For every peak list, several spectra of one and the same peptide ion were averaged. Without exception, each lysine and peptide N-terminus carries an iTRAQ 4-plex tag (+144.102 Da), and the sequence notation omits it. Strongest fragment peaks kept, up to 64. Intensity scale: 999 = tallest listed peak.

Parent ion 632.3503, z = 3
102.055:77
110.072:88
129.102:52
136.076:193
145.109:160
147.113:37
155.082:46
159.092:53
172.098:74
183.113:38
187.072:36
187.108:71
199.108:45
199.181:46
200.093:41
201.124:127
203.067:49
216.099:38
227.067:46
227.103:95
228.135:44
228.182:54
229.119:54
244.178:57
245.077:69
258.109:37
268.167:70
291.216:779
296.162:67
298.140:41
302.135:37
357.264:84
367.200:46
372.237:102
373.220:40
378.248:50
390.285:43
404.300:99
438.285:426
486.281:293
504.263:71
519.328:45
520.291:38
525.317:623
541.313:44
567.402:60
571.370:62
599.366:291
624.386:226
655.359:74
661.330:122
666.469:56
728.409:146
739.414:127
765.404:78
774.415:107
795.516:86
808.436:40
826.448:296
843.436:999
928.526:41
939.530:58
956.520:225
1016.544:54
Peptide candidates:
1) VQNLEDIISDVSFK - firm
Molecular formula: C79[13C]6H139N19[15N]2O27
Annotation:
- 102.06: imm E
- 145.11: intact tag
- 183.11: int. IS-H2O
- 187.11: int. VS
- 201.12: int. IS
- 203.07: int. SD
- 227.07: int. ED-H2O
- 228.14: int. NL
- 229.12: int. DI
- 244.18: b1
- 245.08: int. ED
- 291.22: y1
- 302.14: int. SDV
- 372.24: b2
- 438.29: y2
- 486.28: b3
- 525.32: y3
- 571.37: a4
- 599.37: b4
- 624.39: y4
- 728.41: b5
- 739.41: y5
- 808.44: y6-H2O
- 826.45: y6
- 843.44: b6
- 928.53: a7
- 939.53: y7
- 956.52: b7

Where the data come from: Species sampled: Plasmodium falciparum. Fragmentation was carried out by HCD.